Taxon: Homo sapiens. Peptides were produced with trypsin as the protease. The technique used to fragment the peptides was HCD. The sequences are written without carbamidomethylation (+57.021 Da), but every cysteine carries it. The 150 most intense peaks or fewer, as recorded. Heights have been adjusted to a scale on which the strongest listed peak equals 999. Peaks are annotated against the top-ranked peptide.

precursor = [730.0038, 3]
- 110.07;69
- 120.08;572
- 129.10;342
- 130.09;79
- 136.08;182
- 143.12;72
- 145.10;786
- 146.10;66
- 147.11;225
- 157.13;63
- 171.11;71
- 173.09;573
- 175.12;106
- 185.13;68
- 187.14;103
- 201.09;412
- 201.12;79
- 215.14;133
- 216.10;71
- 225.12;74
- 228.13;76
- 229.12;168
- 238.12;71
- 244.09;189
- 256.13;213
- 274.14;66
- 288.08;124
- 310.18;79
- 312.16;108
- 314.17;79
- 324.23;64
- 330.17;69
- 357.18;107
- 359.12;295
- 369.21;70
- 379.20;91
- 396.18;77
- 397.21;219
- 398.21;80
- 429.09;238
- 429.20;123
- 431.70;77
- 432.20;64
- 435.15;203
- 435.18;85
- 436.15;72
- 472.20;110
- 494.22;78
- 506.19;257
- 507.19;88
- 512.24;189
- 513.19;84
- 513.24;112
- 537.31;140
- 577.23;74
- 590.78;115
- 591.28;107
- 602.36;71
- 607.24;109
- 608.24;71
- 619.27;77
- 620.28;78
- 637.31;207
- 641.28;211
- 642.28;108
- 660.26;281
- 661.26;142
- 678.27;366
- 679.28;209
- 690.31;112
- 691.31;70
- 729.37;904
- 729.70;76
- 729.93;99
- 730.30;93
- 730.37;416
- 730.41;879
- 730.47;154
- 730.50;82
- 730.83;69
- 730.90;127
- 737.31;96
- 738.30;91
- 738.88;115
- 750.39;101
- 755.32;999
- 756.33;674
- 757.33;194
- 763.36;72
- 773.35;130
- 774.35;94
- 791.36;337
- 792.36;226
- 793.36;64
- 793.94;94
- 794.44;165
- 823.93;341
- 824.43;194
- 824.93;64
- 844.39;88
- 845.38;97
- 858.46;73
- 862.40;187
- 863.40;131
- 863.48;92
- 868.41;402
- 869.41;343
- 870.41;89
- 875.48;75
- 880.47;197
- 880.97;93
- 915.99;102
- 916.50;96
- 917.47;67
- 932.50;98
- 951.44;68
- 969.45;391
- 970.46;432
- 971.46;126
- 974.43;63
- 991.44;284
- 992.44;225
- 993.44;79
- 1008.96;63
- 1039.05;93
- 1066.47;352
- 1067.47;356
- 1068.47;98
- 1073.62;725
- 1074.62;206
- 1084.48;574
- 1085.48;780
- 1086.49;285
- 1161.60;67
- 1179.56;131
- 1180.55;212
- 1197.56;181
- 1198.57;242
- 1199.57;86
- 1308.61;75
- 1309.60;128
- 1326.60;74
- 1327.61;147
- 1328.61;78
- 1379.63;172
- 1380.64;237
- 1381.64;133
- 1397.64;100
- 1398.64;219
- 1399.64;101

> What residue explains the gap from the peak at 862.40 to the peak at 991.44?
The gap equals 129.04 and corresponds to glutamate (E), which has a residue mass of 129.04.

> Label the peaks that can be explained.
immonium F 120.08
y1-H2O 129.10
y1-NH3 130.09
immonium Y 136.08
y1 147.11
internal AI-CO 157.13
internal EA-CO 173.09
internal AI 185.13
internal TL-CO 187.14
internal EA 201.09
internal LD-CO 201.12
internal TL 215.14
b2 216.10
internal LN 228.13
internal LD 229.12
internal NE 244.09
y2 310.18
internal LDT-H2O 312.16
internal EAI 314.17
internal LDT 330.17
internal LNE 357.18
internal NED 359.12
y3-H2O 379.20
y3 397.21
y3 13C 398.21
internal DEAI 429.20
internal LNED 472.20
y4-H2O 494.22
y4 512.24
y4 13C 513.24
b5 607.24
b5 13C 608.24
y5 641.28
y5 13C 642.28
b6-H2O 660.26
b6-H2O 13C 661.26
b6 678.27
b6 13C 679.28
y6-H2O 737.31
y6-NH3 738.30
y6 755.32
y6 13C 756.33
y6 13C2 757.33
a7 763.36
b7-H2O 773.35
b7-H2O 13C 774.35
b7 791.36
b7 13C 792.36
b7 13C2 793.36
b8-H2O 844.39
b8 862.40
b8 13C 863.40
y7 868.41
y7 13C 869.41
y7 13C2 870.41
y8-H2O 951.44
y8 969.45
y8 13C 970.46
y8 13C2 971.46
b9 991.44
b9 13C 992.44
b9 13C2 993.44
y9-H2O 1066.47
y9-H2O 13C 1067.47
y9-H2O 13C2 1068.47
y9 1084.48
y10-H2O 1179.56
y10 1197.56
y10 13C 1198.57
y10 13C2 1199.57
y11-H2O 1308.61
y11 1326.60
y12-H2O 1379.63
y12-H2O 13C 1380.64
y12-H2O 13C2 1381.64
y12 1397.64

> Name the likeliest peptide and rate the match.
[Carbamyl]-TAFDEAIAELDTLNEDSYK (0.99)

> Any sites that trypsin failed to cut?
No site was missed.

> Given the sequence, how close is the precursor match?
m/z (calc) = 730.0025; error = +1.8 ppm.

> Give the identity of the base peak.
Assignment for m/z 755.32: y6, i.e. the last 6 residues (NEDSYK), charge 1+.

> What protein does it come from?
14-3-3 protein theta (YWHAQ, P27348), residues 194 to 212.